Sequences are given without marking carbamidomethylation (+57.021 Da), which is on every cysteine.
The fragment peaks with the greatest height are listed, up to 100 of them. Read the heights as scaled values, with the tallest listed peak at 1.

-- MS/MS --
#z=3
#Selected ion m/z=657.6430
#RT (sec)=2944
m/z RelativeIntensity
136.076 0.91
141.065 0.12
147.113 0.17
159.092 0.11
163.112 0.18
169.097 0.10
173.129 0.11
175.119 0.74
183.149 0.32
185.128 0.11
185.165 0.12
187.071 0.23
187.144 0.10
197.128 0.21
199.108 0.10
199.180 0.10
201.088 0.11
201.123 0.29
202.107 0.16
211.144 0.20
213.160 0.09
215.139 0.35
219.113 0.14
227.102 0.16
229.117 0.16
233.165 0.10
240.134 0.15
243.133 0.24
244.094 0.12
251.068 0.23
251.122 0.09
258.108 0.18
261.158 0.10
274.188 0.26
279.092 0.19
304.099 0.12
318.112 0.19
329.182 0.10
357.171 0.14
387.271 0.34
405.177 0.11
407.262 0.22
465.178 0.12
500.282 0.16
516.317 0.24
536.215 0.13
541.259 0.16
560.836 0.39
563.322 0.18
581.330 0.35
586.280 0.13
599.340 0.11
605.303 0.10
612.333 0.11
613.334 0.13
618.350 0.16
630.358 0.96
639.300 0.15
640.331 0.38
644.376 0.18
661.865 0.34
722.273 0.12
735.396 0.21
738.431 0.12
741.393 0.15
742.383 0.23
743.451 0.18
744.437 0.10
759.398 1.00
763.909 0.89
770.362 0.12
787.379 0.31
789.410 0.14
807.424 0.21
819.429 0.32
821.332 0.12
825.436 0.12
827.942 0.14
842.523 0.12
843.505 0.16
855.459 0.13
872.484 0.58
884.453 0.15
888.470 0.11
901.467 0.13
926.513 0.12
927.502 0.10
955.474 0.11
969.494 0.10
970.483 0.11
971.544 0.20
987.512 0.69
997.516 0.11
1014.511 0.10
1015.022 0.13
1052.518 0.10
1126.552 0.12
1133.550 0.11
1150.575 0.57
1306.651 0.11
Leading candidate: ADMFAEGVYDLENEIVR
Conf.: almost certain
Modifications: none | Mass error: -1.0 ppm | Matched intensity: 37% | Cleavages seen: 13 of 16 | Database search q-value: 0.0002 | Neutral mass: 1969.907 Da | Stretches of unproven order: A1-D2, E6-V8
Annotated peaks:
- imm(Y), 136.076
- y1, 175.119
- b2, 187.071
- int. AEG, 258.108
- y2, 274.188
- b3, 318.112
- y3, 387.271
- int. FAEG, 405.177
- b4, 465.178
- y4, 516.317
- b5, 536.215
- y5-NH3, 613.334
- y5, 630.358
- y6-H2O, 741.393
- y6, 759.398
- y7-NH3, 855.459
- y7, 872.484
- y8-H2O, 969.494
- y8-NH3, 970.483
- y8, 987.512
- y9-NH3, 1133.550
- y9, 1150.575

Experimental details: Source organism: Pocillopora acuta. The sample was digested using trypsin. Instrument = Q Exactive HF; fragmentation = HCD.